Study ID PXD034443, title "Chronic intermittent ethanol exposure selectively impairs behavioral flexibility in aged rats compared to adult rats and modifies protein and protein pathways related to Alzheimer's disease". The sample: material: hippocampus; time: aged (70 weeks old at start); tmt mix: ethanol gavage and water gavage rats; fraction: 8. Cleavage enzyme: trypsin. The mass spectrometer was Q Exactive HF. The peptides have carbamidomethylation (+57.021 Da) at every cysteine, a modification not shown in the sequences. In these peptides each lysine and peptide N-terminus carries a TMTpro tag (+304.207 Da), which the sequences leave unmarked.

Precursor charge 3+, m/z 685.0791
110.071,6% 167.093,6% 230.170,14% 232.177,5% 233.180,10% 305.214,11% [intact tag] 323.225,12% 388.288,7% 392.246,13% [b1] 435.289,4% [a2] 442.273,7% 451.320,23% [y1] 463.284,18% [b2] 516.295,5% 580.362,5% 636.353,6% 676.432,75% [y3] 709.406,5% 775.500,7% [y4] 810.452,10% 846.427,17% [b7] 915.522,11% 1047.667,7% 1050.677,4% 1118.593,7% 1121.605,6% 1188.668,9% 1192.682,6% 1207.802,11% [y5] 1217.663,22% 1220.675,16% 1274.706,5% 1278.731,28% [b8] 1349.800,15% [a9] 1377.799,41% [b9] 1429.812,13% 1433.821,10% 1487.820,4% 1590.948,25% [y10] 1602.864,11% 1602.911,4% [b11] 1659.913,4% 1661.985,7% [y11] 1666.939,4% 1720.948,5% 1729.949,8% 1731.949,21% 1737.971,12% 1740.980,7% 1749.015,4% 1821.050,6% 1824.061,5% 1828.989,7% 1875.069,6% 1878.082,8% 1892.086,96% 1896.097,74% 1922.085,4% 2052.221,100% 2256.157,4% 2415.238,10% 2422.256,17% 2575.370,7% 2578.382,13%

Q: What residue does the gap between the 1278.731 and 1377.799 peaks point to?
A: The gap amounts to 99.068; the matching residue is valine (V) at residue mass 99.068.

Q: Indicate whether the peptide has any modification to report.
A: Yes, it carries deamidation on N7.

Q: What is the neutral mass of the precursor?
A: 2052.215 Da; that is (m/z − 1.00728) times 3.

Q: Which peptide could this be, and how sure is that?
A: SAPGGGN[+0.9840]KVPQK - 95%